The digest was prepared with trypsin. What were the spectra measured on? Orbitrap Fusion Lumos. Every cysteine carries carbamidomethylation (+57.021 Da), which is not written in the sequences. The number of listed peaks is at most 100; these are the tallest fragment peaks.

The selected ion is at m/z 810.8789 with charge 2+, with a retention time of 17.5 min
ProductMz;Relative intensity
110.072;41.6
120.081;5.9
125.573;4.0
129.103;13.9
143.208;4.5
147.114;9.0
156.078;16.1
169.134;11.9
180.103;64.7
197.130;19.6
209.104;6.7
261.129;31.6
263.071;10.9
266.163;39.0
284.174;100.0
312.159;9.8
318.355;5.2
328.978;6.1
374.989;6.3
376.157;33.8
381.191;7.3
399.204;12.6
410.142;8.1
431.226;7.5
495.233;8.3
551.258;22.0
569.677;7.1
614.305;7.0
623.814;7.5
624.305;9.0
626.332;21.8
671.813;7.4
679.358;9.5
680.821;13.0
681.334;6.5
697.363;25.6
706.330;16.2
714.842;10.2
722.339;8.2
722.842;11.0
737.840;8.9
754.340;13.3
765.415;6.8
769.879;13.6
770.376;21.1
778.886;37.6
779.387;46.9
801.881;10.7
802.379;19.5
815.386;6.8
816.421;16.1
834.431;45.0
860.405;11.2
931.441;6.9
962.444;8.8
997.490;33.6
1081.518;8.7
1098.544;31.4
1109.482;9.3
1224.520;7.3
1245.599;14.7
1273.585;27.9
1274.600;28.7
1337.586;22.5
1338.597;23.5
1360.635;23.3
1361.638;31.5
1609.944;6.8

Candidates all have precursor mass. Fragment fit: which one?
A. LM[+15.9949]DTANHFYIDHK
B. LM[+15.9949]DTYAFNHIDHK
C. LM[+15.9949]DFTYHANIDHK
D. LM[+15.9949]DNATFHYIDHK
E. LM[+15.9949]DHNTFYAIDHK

Result: C, LM[+15.9949]DFTYHANIDHK. How many b and y ions does each candidate match? 11 for A, 11 for B, 16 for C, 11 for D and 11 for E.

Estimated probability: 99%
Marked peaks: imm H = 110.072, imm F = 120.081, y1-H2O = 129.103, y1 = 147.114, b2-CH4SO = 197.130, internal-HA = 209.104, b2 = 261.129, internal-M[+15.9949]D = 263.071, y2-H2O = 266.163, y2 = 284.174, b3-CH4SO = 312.159, b3 = 376.157, y3-H2O = 381.191, y3 = 399.204, internal-M[+15.9949]DF = 410.142, y10-H2O++ = 614.305, y5 = 626.332, y11-H2O++ = 671.813, y6-H2O = 679.358, y11++ = 680.821, y6 = 697.363, y12-CH4SO++ = 722.339, y12-CH4SO++ iso1 = 722.842, y12++ = 754.340, parent-CH4SO++ = 778.886, parent-CH4SO++ iso1 = 779.387, parent-H2O++ = 801.881, parent-NH3++ = 802.379, y7-H2O = 816.421, y7 = 834.431, b7-CH4SO = 860.405, b8-CH4SO = 931.441, y8 = 997.490, y9-NH3 = 1081.518, y9 = 1098.544, b9 = 1109.482, y10 = 1245.599, b11-CH4SO = 1273.585, b11 = 1337.586, b11 iso1 = 1338.597, y11 = 1360.635, y11 iso1 = 1361.638